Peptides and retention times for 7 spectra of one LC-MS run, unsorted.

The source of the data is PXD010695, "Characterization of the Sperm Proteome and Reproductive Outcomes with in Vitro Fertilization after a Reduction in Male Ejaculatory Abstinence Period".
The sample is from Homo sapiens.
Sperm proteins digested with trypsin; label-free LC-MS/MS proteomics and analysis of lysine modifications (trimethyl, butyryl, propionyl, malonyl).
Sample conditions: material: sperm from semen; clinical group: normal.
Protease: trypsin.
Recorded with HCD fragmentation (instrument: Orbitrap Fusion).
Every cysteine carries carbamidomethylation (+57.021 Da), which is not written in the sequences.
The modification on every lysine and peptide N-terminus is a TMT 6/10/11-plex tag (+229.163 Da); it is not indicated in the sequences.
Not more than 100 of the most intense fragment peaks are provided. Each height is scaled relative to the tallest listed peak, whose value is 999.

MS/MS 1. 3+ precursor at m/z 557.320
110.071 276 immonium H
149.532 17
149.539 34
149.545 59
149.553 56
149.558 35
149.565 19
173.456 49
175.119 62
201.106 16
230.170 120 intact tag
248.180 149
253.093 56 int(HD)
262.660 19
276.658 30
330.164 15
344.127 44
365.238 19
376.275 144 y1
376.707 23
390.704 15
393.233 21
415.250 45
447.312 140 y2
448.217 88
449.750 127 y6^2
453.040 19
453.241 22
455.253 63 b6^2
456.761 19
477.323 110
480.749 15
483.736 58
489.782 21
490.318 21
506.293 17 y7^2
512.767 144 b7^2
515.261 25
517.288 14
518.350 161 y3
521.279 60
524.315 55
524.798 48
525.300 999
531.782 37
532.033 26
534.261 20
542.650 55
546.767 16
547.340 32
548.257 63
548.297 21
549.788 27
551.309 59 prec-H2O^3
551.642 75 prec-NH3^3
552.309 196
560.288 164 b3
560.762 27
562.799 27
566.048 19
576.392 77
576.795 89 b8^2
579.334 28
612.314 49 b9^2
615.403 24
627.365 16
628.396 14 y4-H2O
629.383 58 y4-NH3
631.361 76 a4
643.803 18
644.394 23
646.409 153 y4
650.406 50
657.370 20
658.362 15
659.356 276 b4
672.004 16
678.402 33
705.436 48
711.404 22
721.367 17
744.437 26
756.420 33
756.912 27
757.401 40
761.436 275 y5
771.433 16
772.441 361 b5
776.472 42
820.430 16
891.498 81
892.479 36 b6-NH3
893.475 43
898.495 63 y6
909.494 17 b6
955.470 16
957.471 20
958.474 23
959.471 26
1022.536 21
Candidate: SENVLHDQAAK - 0.90
Probably co-isolated: ANHPMDAEVTK, charge 3, m/z 557.64; its peaks: 415.250 (b2); 477.323 (y2); 552.309 (b3); 576.392 (y3); 705.436 (y4); 776.472 (y5); 891.498 (y6); 1022.536 (y7)
RT: 14.9 min

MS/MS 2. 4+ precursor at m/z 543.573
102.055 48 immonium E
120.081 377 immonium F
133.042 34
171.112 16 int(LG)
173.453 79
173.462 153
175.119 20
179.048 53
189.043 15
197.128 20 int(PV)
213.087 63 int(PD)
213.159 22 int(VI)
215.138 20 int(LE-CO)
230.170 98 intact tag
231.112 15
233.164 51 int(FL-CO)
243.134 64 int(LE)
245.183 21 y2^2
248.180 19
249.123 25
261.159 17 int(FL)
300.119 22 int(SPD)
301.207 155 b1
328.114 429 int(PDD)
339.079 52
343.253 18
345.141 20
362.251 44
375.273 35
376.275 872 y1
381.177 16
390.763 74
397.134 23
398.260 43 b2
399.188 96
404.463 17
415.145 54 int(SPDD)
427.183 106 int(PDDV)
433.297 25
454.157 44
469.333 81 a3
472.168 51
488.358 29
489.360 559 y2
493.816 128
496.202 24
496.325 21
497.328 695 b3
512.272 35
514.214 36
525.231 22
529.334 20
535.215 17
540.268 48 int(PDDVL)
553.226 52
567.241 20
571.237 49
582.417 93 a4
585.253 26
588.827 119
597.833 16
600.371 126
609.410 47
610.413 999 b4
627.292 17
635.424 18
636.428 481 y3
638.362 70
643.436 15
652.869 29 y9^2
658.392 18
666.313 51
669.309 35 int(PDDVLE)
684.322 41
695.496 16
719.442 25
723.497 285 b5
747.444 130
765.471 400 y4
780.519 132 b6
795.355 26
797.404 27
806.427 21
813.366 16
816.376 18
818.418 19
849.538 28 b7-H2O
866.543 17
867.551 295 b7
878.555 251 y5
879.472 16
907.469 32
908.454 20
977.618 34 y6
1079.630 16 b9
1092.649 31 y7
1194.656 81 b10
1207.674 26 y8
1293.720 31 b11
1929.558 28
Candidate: APVILGSPDDVLEFLK - 0.99
RT: 36.6 min

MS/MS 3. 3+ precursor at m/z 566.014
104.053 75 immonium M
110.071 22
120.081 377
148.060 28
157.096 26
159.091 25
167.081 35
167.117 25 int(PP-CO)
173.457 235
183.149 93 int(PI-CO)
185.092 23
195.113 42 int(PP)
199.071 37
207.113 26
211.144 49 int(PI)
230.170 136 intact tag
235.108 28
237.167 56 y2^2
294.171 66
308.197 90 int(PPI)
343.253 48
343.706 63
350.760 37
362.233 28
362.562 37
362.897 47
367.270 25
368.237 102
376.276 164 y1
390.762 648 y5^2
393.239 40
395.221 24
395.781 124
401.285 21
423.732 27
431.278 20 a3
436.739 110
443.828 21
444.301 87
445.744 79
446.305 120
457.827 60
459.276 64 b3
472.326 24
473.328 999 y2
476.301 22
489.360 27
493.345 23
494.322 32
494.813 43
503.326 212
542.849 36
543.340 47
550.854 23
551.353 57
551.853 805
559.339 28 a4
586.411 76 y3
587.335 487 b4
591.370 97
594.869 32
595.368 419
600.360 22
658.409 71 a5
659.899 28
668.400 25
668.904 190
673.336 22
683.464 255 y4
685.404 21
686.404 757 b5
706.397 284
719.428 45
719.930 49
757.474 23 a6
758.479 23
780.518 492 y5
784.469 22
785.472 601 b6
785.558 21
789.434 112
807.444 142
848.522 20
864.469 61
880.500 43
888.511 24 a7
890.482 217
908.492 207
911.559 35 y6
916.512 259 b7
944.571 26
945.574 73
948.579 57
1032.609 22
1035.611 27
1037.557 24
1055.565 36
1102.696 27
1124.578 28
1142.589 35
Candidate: ASAQVVMPPIPK - 0.99
RT: 26.0 min

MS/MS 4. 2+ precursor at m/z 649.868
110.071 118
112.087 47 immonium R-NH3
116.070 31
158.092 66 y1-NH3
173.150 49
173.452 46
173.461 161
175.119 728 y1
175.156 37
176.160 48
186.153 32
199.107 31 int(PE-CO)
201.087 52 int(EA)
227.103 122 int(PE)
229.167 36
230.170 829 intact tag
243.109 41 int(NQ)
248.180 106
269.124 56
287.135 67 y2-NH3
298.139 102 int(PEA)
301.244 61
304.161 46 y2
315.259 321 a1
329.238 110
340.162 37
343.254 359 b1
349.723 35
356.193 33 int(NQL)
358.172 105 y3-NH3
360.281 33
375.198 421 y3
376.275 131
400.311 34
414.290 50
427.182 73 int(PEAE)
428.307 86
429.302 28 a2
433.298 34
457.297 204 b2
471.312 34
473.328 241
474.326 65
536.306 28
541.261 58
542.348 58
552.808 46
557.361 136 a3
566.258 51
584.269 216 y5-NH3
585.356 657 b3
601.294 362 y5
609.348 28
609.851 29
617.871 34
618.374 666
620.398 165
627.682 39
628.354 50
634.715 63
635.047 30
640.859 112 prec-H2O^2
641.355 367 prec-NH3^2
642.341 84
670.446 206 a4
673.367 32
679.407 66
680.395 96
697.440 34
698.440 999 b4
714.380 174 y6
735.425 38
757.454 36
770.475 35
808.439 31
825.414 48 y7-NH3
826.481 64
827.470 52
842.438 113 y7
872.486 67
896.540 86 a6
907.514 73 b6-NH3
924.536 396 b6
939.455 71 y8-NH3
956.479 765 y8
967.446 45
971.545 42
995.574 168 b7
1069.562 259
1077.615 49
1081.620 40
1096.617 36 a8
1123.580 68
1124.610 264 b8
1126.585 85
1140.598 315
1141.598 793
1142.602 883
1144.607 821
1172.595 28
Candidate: INQLPEAER - 0.99
Probably co-isolated: VVHDFPK, charge 2, m/z 650.40; its peaks: 376.275 (y1); 428.307 (b2); 473.328 (y2); 620.398 (y3); 680.395 (b4); 735.425 (y4); 872.486 (y5); 971.545 (y6)
RT: 18.8 min

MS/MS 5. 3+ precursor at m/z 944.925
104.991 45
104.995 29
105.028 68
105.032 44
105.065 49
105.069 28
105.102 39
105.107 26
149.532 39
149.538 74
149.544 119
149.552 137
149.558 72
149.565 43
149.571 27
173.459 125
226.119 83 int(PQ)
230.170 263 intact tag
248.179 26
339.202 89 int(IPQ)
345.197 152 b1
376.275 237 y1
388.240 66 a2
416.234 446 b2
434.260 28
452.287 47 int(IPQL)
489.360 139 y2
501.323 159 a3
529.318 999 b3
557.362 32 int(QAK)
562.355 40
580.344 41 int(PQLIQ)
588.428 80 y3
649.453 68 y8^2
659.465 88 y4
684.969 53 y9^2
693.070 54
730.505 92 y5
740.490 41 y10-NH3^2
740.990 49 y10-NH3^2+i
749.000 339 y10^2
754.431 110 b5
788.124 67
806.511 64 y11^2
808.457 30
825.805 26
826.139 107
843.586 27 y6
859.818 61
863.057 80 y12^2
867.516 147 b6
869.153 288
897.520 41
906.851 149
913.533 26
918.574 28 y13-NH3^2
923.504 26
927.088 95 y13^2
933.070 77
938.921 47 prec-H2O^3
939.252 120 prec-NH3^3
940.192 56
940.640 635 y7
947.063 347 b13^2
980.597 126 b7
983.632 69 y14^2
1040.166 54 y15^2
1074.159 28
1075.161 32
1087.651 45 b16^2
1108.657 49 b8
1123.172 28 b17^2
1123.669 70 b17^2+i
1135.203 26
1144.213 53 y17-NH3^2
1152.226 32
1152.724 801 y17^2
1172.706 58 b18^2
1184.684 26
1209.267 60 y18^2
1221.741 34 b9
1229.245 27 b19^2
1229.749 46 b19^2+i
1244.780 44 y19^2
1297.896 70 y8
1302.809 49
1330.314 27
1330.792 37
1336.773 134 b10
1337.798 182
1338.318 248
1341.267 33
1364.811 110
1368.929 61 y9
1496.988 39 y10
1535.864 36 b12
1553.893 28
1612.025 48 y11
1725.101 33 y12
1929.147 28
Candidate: DAIPQLIQLDQAKPLAAVLK - 0.99
RT: 33.9 min

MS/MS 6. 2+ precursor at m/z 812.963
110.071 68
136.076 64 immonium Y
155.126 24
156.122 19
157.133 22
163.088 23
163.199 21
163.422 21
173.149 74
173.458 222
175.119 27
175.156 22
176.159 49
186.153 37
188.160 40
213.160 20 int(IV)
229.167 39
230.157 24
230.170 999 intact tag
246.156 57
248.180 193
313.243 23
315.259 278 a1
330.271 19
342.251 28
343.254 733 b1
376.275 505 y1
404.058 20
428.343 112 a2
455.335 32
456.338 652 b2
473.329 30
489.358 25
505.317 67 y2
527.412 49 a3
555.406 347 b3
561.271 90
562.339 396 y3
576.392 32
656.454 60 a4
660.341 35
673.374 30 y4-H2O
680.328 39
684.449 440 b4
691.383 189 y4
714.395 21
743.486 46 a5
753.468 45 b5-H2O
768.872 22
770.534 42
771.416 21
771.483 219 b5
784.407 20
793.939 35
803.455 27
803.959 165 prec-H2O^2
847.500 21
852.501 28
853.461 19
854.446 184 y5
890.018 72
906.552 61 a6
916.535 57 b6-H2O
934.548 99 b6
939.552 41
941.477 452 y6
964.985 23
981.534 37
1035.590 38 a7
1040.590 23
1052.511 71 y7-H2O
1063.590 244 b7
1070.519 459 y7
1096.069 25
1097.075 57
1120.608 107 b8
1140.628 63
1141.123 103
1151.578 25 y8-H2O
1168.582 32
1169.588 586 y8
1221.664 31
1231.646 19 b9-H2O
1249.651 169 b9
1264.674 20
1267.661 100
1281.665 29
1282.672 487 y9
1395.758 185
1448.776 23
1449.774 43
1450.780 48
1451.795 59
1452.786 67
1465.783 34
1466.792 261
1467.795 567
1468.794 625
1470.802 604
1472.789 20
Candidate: LIVESYEGEK - 0.99
Probably co-isolated: ESDVPLKTEEFEVTK, charge 3, m/z 813.46; its peaks: 561.271 (b3); 576.392 (y3); 660.341 (b4); 852.501 (y5)
RT: 25.0 min

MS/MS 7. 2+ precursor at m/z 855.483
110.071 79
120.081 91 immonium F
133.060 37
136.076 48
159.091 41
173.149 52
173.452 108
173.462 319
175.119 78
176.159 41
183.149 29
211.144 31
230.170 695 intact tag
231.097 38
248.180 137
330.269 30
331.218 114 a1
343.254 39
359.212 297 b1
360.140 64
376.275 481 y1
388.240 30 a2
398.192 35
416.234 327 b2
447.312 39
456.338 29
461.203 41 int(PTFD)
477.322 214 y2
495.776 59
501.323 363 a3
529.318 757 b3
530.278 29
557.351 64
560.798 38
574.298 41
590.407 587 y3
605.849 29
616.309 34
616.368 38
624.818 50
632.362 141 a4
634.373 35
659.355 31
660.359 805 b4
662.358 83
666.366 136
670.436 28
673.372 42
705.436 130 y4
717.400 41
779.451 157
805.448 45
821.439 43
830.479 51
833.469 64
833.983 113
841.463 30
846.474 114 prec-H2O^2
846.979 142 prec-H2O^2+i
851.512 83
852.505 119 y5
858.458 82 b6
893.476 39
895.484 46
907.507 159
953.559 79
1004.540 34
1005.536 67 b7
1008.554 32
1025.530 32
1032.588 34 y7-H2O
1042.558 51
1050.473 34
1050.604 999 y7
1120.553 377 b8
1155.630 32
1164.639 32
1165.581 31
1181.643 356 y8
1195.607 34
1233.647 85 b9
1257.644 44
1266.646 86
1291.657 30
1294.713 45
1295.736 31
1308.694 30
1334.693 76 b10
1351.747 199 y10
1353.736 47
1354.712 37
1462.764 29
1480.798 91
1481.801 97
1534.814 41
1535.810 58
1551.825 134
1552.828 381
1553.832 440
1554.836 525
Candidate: EGIMPTFDLTK - 0.99
RT: 31.1 min